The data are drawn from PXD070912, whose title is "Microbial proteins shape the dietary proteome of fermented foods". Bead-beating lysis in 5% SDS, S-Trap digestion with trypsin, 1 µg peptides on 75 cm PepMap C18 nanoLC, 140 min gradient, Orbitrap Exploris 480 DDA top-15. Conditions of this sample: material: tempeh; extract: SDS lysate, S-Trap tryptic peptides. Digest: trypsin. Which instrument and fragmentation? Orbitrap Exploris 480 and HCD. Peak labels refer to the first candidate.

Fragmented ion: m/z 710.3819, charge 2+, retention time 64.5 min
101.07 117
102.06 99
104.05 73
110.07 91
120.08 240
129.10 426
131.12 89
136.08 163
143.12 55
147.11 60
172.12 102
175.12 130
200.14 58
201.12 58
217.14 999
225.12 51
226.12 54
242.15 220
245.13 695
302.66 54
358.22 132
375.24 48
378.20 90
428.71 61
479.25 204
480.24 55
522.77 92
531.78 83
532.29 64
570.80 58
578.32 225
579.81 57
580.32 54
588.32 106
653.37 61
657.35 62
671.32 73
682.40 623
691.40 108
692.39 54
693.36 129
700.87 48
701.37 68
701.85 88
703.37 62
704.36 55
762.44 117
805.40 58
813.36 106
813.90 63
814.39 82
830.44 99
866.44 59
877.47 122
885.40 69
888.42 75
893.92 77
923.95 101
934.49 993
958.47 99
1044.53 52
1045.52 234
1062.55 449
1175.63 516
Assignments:
* 147.11 = y1 +K
* 378.20 = y4 +SSG
* 479.25 = y5 +T
* 578.32 = y6 +V
* 691.40 = y7 +I
* 762.44 = y8 +A
* 877.47 = y9 +D
* 934.49 = y10 +G
* 1062.55 = y11 +Q
* 531.78 = y11²⁺
* 1175.63 = y12 +L
* 588.32 = y12²⁺
* 245.13 = b2 +MI
* 358.22 = b3 +L
* 129.10 = y1-H2O
* 1044.53 = y11-H2O
* 1045.52 = y11-NH3
* 522.77 = y11-H2O²⁺
* 579.81 = y12-NH3²⁺
* 217.14 = a2
* 201.12 = internal-VT
* 242.15 = internal-LQ
* 101.07 = imm(Q)
* 104.05 = imm(M)
Leading candidate: MILQGDAIVTSSGK
Probability correct: 99%
Molecular formula: C60H106N16O21S; Calculated mass: 1418.7439 Da; Share of listed intensity explained: 63%; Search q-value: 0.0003; Measured neutral mass: 1418.749 Da